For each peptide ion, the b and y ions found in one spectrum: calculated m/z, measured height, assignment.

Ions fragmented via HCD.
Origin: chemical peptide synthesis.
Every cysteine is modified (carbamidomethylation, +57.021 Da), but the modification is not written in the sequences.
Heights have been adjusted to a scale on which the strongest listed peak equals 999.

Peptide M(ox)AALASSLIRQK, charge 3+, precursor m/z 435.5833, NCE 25
147.113 79 y1
216.140 4 y3^2
219.080 274 b2
272.682 30 y4^2
275.171 19 y2
290.117 135 b3
329.224 60 y5^2
372.740 114 y6^2
403.201 39 b4
416.256 585 y7^2
431.272 143 y3
451.775 732 y8^2
474.238 24 b5
508.317 634 y9^2
543.835 999 y10^2
579.354 444 y11^2
648.302 10 b7
657.441 74 y5
744.473 78 y6
761.386 5 b8
831.505 101 y7
902.542 90 y8
1015.626 7 y9

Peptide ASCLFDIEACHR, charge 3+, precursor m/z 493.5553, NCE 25
159.076 286 b2
175.119 134 y1
272.126 42 y4^2
319.107 51 b3
393.190 131 y6^2
450.703 180 y7^2
472.209 114 y3
524.237 903 y8^2
580.779 926 y9^2
660.795 999 y10^2
672.288 359 y5
704.311 510 y11^2
900.399 215 y7
1047.468 190 y8

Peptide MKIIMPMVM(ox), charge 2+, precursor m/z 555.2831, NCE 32
166.053 999 y1
260.143 200 b2
265.122 686 y2
357.706 39 b6^2
373.227 257 b3
396.162 75 y3
486.311 255 b4
493.215 880 y4
617.351 224 b5
624.255 208 y5
714.404 70 b6
845.445 159 b7
944.513 89 b8
978.518 9 y8

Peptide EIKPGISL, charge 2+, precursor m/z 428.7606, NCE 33
132.102 827 y1
219.134 999 y2
243.134 19 b2
332.218 9 y3
371.229 30 b3
389.239 6 y4
468.282 33 b4
486.292 147 y5
525.303 21 b5
614.387 305 y6
638.387 42 b6
725.419 23 b7
727.471 11 y7

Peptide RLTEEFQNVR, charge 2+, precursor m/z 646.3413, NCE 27
175.119 823 y1
270.192 110 b2
274.187 102 y2
388.230 64 y3
452.730 74 b7^2
500.283 483 b4
509.751 171 b8^2
516.289 59 y4
559.285 130 b9^2
629.325 999 b5
663.357 638 y5
776.394 212 b6
792.400 384 y6
904.452 291 b7
921.442 101 y7
1018.495 372 b8
1022.490 245 y8
1117.564 417 b9
1135.574 399 y9